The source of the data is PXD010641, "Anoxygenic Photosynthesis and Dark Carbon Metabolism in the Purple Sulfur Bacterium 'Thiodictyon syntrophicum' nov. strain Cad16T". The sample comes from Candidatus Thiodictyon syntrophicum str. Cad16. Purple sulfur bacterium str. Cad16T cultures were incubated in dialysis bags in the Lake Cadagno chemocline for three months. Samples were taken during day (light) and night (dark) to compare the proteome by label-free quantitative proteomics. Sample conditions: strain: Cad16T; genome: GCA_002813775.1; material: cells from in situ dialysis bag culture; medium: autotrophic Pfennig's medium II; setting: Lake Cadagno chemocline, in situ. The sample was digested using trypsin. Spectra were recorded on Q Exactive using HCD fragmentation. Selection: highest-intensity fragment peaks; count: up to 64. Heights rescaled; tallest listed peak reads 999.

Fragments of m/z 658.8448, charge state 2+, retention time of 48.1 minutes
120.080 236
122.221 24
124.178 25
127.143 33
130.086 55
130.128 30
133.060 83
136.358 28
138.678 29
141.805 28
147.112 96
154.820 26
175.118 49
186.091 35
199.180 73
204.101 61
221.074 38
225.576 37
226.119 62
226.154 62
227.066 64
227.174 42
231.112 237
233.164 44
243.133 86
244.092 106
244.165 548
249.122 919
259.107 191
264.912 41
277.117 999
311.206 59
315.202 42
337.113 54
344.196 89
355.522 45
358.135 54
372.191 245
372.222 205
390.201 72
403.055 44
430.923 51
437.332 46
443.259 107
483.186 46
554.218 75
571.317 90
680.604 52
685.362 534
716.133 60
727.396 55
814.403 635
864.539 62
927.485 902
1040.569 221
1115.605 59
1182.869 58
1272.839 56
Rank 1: EFILENQAGAPK
Confidence: secure, 99%
Formula: C59H93N15O19 | Theoretical neutral mass: 1315.6772 Da | Mass error: -1.6 ppm | Share of listed intensity explained: 78% | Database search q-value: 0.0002 | Organism: Candidatus Thiodictyon
Peak annotations:
y1	147.112
y2	244.165
y3	315.202
y4	372.222
y5	443.259
y6	571.317
y7	685.362
y8	814.403
y9	927.485
y10	1040.569
b2	277.117
b3	390.201
y1-NH3	130.086
y2-H2O	226.154
b2-H2O	259.107
b3-H2O	372.191
a2	249.122
IL-CO internal	199.180
GAP internal	226.119
IL internal	227.174
LE internal	243.133
EN internal	244.092
F immonium	120.080